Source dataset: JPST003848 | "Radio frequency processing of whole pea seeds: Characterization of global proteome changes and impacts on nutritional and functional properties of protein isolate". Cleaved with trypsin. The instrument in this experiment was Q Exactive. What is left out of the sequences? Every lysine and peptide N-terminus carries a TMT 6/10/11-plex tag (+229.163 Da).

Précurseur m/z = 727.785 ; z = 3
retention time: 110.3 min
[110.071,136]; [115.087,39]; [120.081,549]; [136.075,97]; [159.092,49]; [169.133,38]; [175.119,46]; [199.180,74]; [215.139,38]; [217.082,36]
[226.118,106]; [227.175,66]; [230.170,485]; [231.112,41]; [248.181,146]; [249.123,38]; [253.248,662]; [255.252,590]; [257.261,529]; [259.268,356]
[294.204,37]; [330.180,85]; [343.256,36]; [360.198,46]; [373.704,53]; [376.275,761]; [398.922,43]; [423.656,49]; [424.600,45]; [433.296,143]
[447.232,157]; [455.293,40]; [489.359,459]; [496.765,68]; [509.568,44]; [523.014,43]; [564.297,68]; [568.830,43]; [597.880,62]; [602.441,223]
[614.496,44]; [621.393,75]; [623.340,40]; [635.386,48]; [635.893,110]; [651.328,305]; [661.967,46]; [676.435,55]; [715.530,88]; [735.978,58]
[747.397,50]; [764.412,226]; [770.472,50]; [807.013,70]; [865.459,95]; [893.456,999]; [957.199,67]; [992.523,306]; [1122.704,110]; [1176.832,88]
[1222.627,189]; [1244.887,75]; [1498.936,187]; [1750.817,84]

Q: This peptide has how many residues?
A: The peptide is 15 residues long.

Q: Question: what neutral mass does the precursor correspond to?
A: Computed: 2180.333 Da. Method: (m/z − 1.00728) × 3.

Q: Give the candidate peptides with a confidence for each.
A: GYNSLEVFTILLLLK
Match probability: 99%

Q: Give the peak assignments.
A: 893.456 = b6, 376.275 = y1, 120.081 = immonium F, 230.170 = intact tag, 489.359 = y2, 992.523 = b7, 651.328 = b4, 764.412 = b5, 602.441 = y3, 1222.627 = b9-H2O, 136.075 = immonium Y, 865.459 = a6, 715.530 = y4, 199.180 = IL-CO internal, 564.297 = b3, 227.175 = IL internal, 231.112 = FT-H2O internal, 249.123 = FT internal, 215.139 = TI internal